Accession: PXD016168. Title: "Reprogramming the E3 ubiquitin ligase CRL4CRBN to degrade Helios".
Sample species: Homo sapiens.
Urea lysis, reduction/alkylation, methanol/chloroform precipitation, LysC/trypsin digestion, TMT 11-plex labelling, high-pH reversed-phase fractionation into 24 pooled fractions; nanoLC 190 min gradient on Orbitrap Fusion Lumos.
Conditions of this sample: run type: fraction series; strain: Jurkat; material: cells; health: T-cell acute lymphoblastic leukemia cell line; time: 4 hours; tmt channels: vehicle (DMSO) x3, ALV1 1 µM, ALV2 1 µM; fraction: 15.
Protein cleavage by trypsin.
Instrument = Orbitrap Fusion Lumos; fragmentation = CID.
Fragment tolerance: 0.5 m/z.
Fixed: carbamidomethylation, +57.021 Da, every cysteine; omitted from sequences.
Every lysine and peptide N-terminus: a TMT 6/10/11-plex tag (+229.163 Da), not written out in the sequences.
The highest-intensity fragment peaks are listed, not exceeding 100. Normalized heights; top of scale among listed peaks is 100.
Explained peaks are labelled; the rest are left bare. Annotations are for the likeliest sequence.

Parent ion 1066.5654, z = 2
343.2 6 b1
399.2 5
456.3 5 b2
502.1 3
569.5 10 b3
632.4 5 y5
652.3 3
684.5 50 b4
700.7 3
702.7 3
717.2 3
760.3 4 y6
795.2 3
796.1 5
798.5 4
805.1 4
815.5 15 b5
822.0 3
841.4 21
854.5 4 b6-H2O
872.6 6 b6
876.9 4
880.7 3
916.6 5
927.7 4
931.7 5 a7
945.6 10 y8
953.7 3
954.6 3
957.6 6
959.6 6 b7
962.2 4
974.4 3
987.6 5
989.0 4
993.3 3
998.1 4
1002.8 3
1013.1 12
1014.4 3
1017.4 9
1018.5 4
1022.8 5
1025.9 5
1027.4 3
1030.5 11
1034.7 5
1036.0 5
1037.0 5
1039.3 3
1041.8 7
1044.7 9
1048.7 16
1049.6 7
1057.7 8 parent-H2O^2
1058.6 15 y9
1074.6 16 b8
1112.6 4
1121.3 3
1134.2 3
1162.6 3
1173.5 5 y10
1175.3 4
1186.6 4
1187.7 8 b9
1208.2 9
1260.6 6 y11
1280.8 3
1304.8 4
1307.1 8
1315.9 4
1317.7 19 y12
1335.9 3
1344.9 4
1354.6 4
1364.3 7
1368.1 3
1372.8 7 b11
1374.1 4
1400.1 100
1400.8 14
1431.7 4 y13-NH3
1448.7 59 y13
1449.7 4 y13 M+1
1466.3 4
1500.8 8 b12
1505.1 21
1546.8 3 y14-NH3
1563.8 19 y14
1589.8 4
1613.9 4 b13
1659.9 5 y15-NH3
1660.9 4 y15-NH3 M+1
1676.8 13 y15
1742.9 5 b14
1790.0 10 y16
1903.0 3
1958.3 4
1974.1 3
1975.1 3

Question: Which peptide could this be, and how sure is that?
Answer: {"LLLDMGSDINAQIETNR": 0.99}

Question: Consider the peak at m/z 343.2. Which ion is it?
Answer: That peak, m/z 343.2, is b1: the first residue (L), charge 1+.

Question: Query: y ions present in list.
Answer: y5, y6, y8, y9, y10, y11, y12, y13, y14, y15 and y16.